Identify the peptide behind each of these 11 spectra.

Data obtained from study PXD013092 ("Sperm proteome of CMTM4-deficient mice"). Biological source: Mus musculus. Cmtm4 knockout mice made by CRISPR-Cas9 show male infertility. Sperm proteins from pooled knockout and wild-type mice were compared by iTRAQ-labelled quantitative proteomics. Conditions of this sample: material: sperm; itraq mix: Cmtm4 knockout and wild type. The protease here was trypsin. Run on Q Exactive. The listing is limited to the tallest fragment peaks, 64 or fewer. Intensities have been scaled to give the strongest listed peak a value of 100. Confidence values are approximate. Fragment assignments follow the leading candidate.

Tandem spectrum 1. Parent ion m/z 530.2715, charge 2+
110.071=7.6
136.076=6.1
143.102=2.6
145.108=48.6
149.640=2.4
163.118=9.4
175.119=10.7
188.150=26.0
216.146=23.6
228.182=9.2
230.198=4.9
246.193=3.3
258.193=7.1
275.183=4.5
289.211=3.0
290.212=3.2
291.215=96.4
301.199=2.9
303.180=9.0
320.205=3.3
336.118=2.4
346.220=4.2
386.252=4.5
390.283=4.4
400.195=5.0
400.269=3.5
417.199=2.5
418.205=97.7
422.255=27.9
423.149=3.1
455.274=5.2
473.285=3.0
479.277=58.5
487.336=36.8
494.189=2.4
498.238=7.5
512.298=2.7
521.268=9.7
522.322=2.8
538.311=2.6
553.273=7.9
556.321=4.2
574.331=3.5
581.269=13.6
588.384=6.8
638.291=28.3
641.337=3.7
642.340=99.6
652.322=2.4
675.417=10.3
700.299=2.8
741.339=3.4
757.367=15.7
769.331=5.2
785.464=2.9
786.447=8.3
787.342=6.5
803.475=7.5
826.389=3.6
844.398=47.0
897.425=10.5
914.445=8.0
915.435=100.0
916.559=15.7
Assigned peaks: y1+ +K[iTRAQ4plex] 291.215; y2+ +M 422.255; y3+ +G 479.277; y4+ +Y 642.340; y5+ +D 757.367; y6+ +S 844.398; b1+ +[iTRAQ4plex]-A 216.146; b2+ +S 303.180; b3+ +D 418.205; b4+ +Y 581.269; b5+ +G 638.291; b6+ +M 769.331; y6-H2O+ 826.389; b3-H2O+ 400.195; a1+ 188.150; a2+ 275.183; a4+ 553.273; a6+ 741.339; precursor-H2O++ 521.268; internal-DYG 336.118; internal-SDYG 423.149; immonium Y 136.076; tag ion 145.108
Sequence: [iTRAQ4plex]-ASDYGMK[iTRAQ4plex] (prob. 99%)
Explained intensity: 65%; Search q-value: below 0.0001; From protein: Malectin (Mlec, Q6ZQI3); Precursor neutral mass: 1058.528 Da; Order not shown by the fragments: none

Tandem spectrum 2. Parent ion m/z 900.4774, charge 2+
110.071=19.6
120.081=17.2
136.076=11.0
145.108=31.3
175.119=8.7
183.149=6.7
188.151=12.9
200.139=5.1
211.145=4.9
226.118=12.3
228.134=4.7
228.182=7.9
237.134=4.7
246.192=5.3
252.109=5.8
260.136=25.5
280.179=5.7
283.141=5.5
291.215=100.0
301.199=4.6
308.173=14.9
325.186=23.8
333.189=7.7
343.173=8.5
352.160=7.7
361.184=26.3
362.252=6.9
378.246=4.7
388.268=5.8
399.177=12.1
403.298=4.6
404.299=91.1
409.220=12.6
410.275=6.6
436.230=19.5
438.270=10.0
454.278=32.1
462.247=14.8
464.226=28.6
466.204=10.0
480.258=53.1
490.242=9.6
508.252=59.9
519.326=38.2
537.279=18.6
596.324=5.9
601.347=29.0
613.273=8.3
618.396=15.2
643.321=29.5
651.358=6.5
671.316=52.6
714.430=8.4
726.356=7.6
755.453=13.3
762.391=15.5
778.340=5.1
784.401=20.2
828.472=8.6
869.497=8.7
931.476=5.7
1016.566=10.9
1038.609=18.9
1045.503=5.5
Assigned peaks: y1+ +K[iTRAQ4plex] 291.215; y2+ +I 404.299; y3+ +D 519.326; y4+ +V 618.396; y5+ +H 755.453; y6+ +N 869.497; y7+ +F 1016.566; b1+ +[iTRAQ4plex]-D 260.136; b2+ +T 361.184; b3+ +F 508.252; b4+ +Y 671.316; b5+ +I 784.401; b6+ +F 931.476; b7+ +N 1045.503; b2-H2O+ 343.173; b3-H2O+ 490.242; a2+ 333.189; a3+ 480.258; a4+ 643.321; internal-HV 237.134; internal-NH 252.109; internal-HVD 352.160; internal-FNH 399.177; internal-NHVD 466.204; immonium H 110.071; immonium F 120.081; immonium Y 136.076; tag ion 145.108
Sequence: [iTRAQ4plex]-DTFYIFNHVDIK[iTRAQ4plex] (prob. 99%)
Explained intensity: 64%; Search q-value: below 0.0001; From protein: Transmembrane 9 superfamily member 2 (Tm9sf2, P58021); Precursor neutral mass: 1798.940 Da; Order not shown by the fragments: none

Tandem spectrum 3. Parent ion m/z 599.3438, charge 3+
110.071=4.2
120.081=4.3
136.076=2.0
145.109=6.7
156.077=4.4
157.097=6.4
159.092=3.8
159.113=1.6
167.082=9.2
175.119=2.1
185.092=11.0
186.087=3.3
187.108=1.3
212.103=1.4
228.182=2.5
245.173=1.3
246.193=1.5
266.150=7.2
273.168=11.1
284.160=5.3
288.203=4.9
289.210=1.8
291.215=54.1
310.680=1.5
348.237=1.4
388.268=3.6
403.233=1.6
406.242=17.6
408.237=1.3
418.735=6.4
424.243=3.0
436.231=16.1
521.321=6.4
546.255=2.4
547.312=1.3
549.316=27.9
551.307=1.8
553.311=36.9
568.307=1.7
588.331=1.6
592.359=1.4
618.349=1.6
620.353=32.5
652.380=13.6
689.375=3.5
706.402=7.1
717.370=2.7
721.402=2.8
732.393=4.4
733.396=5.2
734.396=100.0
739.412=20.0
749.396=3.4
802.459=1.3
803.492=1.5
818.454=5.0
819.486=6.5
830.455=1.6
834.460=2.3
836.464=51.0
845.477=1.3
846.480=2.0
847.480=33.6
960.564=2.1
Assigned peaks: y1+ +K[iTRAQ4plex] 291.215; y2+ +D 406.242; y3+ +F 553.311; y4+ +V 652.380; y5+ +S 739.412; y6+ +P 836.464; y6++ 418.735; b1+ +[iTRAQ4plex]-Q 273.168; b2+ +Y 436.231; b3+ +L 549.316; b4+ +A 620.353; b5+ +N 734.396; b6+ +L 847.480; b7+ +L 960.564; y5-H2O+ 721.402; y6-H2O+ 818.454; b5-NH3+ 717.370; b6-NH3+ 830.455; a1+ 245.173; a2+ 408.237; a3+ 521.321; a4+ 592.359; a5+ 706.402; a6+ 819.486; internal-PS-CO 157.097; internal-SV-CO 159.113; internal-PS-H2O 167.082; internal-PS 185.092; internal-AN 186.087; internal-SV 187.108; internal-PSV-H2O 266.150; internal-PSV 284.160; internal-PSVFD 546.255; immonium F 120.081; immonium Y 136.076; tag ion 145.109
Sequence: [iTRAQ4plex]-QYLANLLPSVFDK[iTRAQ4plex] (prob. 99%)
Explained intensity: 88%; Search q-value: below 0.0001; Precursor neutral mass: 1795.010 Da; Order not shown by the fragments: none

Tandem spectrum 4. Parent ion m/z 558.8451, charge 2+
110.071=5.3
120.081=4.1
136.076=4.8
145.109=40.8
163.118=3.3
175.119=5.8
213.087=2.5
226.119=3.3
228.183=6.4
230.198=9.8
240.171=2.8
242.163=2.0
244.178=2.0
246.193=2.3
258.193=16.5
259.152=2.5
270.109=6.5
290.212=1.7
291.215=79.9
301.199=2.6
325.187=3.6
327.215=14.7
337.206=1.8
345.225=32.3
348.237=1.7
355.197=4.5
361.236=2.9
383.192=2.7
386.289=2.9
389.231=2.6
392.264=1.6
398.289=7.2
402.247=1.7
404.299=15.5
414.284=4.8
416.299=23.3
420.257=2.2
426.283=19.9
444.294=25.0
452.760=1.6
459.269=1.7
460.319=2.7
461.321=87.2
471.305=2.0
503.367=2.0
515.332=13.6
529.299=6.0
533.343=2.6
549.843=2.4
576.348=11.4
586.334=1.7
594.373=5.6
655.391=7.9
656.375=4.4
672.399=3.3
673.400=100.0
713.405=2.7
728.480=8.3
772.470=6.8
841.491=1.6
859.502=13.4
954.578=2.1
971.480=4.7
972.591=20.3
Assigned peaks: y1+ +K[iTRAQ4plex] 291.215; y2+ +L 404.299; y3+ +G 461.321; y4+ +D 576.348; y5+ +P 673.400; y5++ 337.206; y6+ +V 772.470; y7+ +S 859.502; b1+ +[iTRAQ4plex]-L 258.193; b2+ +S 345.225; b3+ +V 444.294; b5+ +PD 656.375; y2-H2O+ 386.289; y5-H2O+ 655.391; y7-H2O+ 841.491; b2-H2O+ 327.215; b3-H2O+ 426.283; a1+ 230.198; a3+ 416.299; precursor-H2O++ 549.843; internal-PD 213.087; internal-PDG 270.109; internal-PDGL 383.192; tag ion 145.109
Sequence: [iTRAQ4plex]-LSVPDGLK[iTRAQ4plex] (prob. 99%)
Explained intensity: 76%; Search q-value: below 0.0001; From protein: Band 3 anion transport protein (Slc4a1, P04919); Precursor neutral mass: 1115.676 Da; Order not shown by the fragments: none

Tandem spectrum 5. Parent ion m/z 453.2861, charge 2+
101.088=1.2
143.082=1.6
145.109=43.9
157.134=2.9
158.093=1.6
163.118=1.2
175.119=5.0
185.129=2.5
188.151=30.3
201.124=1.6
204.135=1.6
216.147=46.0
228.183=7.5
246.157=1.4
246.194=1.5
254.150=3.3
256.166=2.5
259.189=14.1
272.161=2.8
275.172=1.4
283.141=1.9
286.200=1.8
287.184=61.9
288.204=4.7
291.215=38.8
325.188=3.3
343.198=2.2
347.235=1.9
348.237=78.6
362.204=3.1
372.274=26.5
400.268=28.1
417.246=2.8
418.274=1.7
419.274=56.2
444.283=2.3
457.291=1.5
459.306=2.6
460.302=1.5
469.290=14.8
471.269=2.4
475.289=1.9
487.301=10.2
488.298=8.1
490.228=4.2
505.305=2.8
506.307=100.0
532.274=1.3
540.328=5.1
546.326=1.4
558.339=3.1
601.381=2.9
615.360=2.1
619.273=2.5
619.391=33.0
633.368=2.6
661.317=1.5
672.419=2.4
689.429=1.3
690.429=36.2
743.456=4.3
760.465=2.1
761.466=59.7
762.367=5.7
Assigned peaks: y1+ +K[iTRAQ4plex] 291.215; y2+ +G 348.237; y3+ +A 419.274; y4+ +S 506.307; y5+ +L 619.391; y6+ +A 690.429; b1+ +[iTRAQ4plex]-A 216.147; b2+ +A 287.184; b3+ +L 400.268; b4+ +S 487.301; b5+ +A 558.339; b6+ +G 615.360; y4-H2O+ 488.298; y5-H2O+ 601.381; y6-H2O+ 672.419; b4-H2O+ 469.290; b5-H2O+ 540.328; a1+ 188.151; a2+ 259.189; a3+ 372.274; a4+ 459.306; precursor-H2O++ 444.283; internal-AL-CO 157.134; internal-AL 185.129; internal-LS 201.124; internal-ALS-H2O 254.150; internal-ALS 272.161; internal-ALSA 343.198; tag ion 145.109
Sequence: [iTRAQ4plex]-AALSAGK[iTRAQ4plex] (prob. 99%)
Explained intensity: 82%; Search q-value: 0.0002; Precursor neutral mass: 904.558 Da; Order not shown by the fragments: none

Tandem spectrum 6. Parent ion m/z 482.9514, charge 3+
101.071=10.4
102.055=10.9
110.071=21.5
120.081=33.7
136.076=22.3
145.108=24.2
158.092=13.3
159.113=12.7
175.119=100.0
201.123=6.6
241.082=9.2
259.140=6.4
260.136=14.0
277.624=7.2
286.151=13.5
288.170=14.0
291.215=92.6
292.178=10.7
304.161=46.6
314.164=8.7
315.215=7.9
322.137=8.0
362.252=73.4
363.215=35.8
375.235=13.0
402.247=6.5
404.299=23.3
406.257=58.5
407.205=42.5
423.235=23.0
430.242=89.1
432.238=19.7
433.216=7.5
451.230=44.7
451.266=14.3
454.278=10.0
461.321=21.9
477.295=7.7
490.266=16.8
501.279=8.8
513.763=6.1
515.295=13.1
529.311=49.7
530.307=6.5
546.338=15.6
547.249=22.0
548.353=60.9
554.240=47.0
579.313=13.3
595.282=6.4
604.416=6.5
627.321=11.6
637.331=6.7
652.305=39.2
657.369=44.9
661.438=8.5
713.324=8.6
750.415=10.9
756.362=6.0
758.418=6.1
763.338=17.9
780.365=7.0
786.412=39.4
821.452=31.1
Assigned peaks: y1+ +K[iTRAQ4plex] 291.215; y2+ +A 362.252; y3+ +V 461.321; y4+ +S 548.353; y5+ +I 661.438; b2+ +[iTRAQ4plex]-GL 315.215; b3+ +D 430.242; b4+ +V 529.311; b5+ +Q 657.369; b6+ +E 786.412; a3+ 402.247; a6+ 758.418; immonium Q 101.071; immonium E 102.055; tag ion 145.108
Sequence: [iTRAQ4plex]-GLDVQEISVAK[iTRAQ4plex] (prob. 99%)
Explained intensity: 37%; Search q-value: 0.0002; From protein: Plasminogen (Plg, P20918); Precursor neutral mass: 1445.832 Da; Order not shown by the fragments: G1-L2

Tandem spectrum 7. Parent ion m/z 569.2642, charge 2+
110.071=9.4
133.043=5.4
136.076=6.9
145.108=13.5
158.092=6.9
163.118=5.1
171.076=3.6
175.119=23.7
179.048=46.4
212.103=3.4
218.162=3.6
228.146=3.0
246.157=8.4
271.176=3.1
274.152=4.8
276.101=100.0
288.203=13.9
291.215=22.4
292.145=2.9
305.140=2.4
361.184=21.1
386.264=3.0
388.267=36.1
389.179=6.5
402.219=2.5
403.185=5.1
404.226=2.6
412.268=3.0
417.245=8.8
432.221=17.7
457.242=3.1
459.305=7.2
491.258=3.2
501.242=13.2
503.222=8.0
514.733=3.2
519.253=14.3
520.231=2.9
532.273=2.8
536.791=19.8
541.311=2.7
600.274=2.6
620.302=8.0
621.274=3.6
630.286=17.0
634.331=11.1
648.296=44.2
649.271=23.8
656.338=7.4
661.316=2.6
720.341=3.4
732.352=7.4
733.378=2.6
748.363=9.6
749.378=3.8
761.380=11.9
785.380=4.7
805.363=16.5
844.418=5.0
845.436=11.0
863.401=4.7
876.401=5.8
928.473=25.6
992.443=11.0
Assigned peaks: y1+ +C[Carbamidomethyl] 179.048; y2+ +P 276.101; b1+ +[iTRAQ4plex]-T 246.157; b2+ +D 361.184; b3+ +A 432.221; b4+ +S 519.253; b5+ +E 648.296; b6+ +L 761.380; b4-H2O+ 501.242; b5-H2O+ 630.286; b7-H2O+ 844.418; a1+ 218.162; a3+ 404.226; a4+ 491.258; a5+ 620.302; immonium C(cam) 133.043; tag ion 145.108
Sequence: [iTRAQ4plex]-TDASELTPC[Carbamidomethyl] (prob. 99%)
Explained intensity: 47%; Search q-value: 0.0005; Precursor neutral mass: 1136.514 Da; Order not shown by the fragments: none

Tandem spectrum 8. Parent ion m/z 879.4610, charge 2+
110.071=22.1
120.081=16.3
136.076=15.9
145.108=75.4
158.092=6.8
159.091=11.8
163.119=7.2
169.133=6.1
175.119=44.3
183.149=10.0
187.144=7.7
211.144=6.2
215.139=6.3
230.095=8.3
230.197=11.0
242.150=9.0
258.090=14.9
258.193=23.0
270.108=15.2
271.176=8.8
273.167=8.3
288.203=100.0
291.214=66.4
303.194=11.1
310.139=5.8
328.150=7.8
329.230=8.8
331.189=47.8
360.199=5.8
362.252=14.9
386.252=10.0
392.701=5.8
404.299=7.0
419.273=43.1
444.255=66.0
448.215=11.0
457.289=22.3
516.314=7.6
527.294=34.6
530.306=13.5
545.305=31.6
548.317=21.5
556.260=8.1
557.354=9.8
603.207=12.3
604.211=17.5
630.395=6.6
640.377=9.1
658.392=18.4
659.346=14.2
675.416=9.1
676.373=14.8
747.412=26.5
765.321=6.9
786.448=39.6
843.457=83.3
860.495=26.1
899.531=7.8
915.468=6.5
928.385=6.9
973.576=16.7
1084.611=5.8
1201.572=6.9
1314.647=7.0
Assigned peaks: y1+ +R 175.119; y2+ +L 288.203; y4+ +LD 516.314; y7+ +PTE 843.457; y10+ +END 1201.572; y11+ +L 1314.647; b1+ +[iTRAQ4plex]-W 331.189; b3+ +IL 557.354; b6+ +END 915.468; y1-NH3+ 158.092; y2-NH3+ 271.176; a1+ 303.194; internal-PTE-H2O 310.139; internal-PTE 328.150; internal-PTELD 556.260; immonium W 159.091; tag ion 145.108
Sequence: [iTRAQ4plex]-WILENDPTELDLR (prob. 99%)
Explained intensity: 36%; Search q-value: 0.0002; From protein: E3 ubiquitin-protein ligase NEDD4 (Nedd4, P46935); Precursor neutral mass: 1756.907 Da; Order not shown by the fragments: E4-D6, P7-E9, L10-D11

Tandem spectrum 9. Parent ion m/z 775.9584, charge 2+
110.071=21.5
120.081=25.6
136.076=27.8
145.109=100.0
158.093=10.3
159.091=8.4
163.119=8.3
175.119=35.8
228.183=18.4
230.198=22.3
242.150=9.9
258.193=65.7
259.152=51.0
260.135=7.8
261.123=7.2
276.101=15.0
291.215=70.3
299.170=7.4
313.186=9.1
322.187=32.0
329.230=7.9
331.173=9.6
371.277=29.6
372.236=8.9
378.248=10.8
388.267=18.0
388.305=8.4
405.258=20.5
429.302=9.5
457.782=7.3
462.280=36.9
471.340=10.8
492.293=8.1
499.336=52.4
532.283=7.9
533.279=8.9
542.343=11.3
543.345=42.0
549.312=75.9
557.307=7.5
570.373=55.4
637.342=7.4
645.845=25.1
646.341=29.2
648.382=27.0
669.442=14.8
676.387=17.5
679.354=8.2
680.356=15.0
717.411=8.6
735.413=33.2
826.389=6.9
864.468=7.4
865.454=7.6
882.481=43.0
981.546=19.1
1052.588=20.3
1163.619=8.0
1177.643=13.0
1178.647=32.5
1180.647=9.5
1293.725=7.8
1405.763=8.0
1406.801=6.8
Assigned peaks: y1+ +K[iTRAQ4plex] 291.215; y2+ +N 405.258; y3+ +G 462.280; y4+ +S 549.312; y5+ +V 648.382; y6+ +S 735.413; y7+ +F 882.481; y8+ +V 981.546; y9+ +A 1052.588; y10+ +Q 1180.647; y11+ +I 1293.725; b1+ +[iTRAQ4plex]-I 258.193; b2+ +I 371.277; b3+ +Q 499.336; b4+ +A 570.373; b5+ +V 669.442; y4-NH3+ 532.283; y7-H2O+ 864.468; y7-NH3+ 865.454; y10-NH3+ 1163.619; a1+ 230.198; a3+ 471.340; internal-IQ 242.150; internal-QAV 299.170; internal-IQA 313.186; immonium F 120.081; tag ion 145.109
Sequence: [iTRAQ4plex]-IIQAVFSVSGNK[iTRAQ4plex] (prob. 99%)
Explained intensity: 58%; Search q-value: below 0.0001; From protein: Coiled-coil domain-containing protein 27 (Ccdc27, Q3V036); Precursor neutral mass: 1549.902 Da; Order not shown by the fragments: none

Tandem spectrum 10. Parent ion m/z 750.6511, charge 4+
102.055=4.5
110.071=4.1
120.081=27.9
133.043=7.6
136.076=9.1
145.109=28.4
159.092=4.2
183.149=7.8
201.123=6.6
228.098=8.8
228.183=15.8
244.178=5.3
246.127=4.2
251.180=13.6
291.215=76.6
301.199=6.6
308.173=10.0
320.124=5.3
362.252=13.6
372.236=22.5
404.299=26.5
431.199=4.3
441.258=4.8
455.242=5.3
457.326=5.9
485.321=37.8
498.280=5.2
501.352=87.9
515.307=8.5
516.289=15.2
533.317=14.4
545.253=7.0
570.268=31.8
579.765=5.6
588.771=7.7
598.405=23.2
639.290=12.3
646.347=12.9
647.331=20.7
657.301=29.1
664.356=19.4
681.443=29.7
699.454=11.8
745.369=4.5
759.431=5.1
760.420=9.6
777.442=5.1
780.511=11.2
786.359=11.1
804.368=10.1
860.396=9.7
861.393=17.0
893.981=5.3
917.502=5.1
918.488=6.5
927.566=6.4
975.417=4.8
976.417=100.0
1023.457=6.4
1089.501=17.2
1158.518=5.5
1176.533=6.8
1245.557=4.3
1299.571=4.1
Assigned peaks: y1+ +K[iTRAQ4plex] 291.215; y2+ +L 404.299; y3+ +P 501.352; y3++ 251.180; b1+ +[iTRAQ4plex]-V 244.178; b2+ +Q 372.236; b3+ +L 485.321; b4+ +L 598.405; b5+ +T 699.454; b7+ +VE 927.566; b13++ 893.981; b5-H2O+ 681.443; b6-H2O+ 780.511; a3+ 457.326; internal-TV 201.123; internal-PMDK[iTRAQ4plex]E 745.369; internal-PMDK[iTRAQ4plex]ED 860.396; immonium E 102.055; immonium F 120.081; immonium C(cam) 133.043; immonium Y 136.076; tag ion 145.109
Sequence: [iTRAQ4plex]-VQLLTVEPMDK[iTRAQ4plex]EDYFEC[Carbamidomethyl]IPLK[iTRAQ4plex] (prob. 99%)
Explained intensity: 48%; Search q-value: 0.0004; From protein: Calmin (Clmn, Q8C5W0); Precursor neutral mass: 2998.575 Da; Order not shown by the fragments: V6-E7, P8-D13, Y14-I18

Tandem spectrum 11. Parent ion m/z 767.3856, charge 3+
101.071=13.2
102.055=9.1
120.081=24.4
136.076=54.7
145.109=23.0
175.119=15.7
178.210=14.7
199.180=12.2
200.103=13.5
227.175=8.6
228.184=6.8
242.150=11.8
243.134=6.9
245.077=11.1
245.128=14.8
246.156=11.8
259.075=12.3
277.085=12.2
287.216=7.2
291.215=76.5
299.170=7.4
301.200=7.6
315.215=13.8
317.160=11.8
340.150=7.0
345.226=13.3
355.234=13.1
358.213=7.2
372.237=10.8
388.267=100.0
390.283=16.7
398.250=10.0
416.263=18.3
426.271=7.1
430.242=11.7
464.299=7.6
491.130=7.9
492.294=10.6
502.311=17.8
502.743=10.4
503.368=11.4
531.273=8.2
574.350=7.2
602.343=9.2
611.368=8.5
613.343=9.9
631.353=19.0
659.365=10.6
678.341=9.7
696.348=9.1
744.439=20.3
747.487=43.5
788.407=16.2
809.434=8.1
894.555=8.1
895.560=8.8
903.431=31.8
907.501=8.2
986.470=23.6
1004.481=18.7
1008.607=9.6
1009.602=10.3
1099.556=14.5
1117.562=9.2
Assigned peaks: y1+ +K[iTRAQ4plex] 291.215; y2+ +P 388.267; y3+ +N 502.311; y4+ +E 631.353; y5+ +L 744.439; y6+ +Y 907.501; b2+ +[iTRAQ4plex]-GI 315.215; b3+ +T 416.263; b4+ +W 602.343; b5+ +G 659.365; b6+ +E 788.407; b7+ +D 903.431; b8+ +T 1004.481; b9+ +L 1117.562; y4-H2O+ 613.343; b3-H2O+ 398.250; b8-H2O+ 986.470; b9-H2O+ 1099.556; a4+ 574.350; internal-LE 243.134; internal-ED 245.077; internal-M[Oxidation]E-H2O 259.075; internal-M[Oxidation]E 277.085; immonium E 102.055; immonium Y 136.076; tag ion 145.109
Sequence: [iTRAQ4plex]-GITWGEDTLM[Oxidation]EYLENPK[iTRAQ4plex] (prob. 99%)
Explained intensity: 56%; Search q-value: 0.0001; From protein: Cytochrome c, somatic (Cycs, P62897); Precursor neutral mass: 2299.135 Da; Order not shown by the fragments: G1-I2, M10-E11